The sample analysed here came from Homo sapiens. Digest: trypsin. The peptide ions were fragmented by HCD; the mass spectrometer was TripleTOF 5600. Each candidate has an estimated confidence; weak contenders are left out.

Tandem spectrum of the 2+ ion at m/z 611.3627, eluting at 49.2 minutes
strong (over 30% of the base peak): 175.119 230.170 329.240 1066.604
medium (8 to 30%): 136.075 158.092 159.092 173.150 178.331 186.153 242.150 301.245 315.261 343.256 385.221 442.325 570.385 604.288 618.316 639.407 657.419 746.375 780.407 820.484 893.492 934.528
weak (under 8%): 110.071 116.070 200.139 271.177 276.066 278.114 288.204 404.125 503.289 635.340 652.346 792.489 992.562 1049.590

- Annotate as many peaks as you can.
  175.119 y1
288.204 y2
652.346 y5
780.407 y6
893.492 y7
329.240 b1
442.325 b2
570.385 b3
657.419 b4
820.484 b5
934.528 b6
158.092 y1-NH3
271.177 y2-NH3
385.221 y3-NH3
639.407 b4-H2O
301.245 a1
792.489 a5
242.150 int IQ
278.114 int YN
136.075 imm Y
230.170 whole tag

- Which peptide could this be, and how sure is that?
  (tmt)-VIQSYNIR
Estimated confidence: 99%

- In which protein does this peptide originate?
  Alpha-actinin-2 (ACTN2, P35609), residues 585 to 592.

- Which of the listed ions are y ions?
  y1, y2, y5, y6 and y7.

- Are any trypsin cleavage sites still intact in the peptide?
  Zero missed sites.